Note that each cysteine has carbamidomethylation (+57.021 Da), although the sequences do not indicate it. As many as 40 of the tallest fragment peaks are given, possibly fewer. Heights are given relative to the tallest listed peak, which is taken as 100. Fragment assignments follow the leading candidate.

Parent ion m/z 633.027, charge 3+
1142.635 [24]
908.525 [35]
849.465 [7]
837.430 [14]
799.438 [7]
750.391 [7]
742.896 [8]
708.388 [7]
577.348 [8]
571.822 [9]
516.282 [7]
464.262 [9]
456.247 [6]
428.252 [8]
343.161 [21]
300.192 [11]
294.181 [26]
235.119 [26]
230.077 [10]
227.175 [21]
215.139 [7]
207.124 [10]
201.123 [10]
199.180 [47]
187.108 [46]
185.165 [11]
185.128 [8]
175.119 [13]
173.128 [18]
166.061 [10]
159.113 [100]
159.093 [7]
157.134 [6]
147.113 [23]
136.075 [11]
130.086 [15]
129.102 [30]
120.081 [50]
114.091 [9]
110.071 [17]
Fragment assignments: 110.07 = imm. H, 120.08 = imm. F, 129.10 = y1-H2O, 130.09 = y1-NH3, 136.08 = imm. Y, 147.11 = y1, 157.13 = int. AI-CO, 159.11 = a2, 185.13 = int. AI, 187.11 = b2, 199.18 = int. IL-CO, 207.12 = int. PH-CO, 227.18 = int. IL, 230.08 = int. DN, 235.12 = int. PH, 294.18 = y2, 300.19 = b3, 343.16 = int. LDN, 456.25 = int. ILDN, 516.28 = int. PYAIA, 571.82 = y10^2+, 708.39 = b13-H2O^2+, 742.90 = y13^2+, 799.44 = y14^2+, 908.53 = y8, 1142.64 = y10
Sequence: SVILDNLPHPYAIAVFK (fairly high, 90%)
Modified residues: none
Calculated mass: 1896.0509 Da
Intensity explained: 81%
Backbone bonds with an ion: 7 of 16
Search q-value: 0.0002
Residues whose order the peaks leave open: S1-V2, D5-L7, P8-H9, P10-V15

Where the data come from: The sample was prepared from Homo sapiens. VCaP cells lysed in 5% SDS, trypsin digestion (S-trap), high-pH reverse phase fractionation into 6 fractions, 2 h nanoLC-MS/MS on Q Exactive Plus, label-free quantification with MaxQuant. Experimental condition: strain: VCaP; material: prostate cancer cell line. Proteolytic enzyme: trypsin. Fragmentation by HCD; spectra measured on Q Exactive Plus.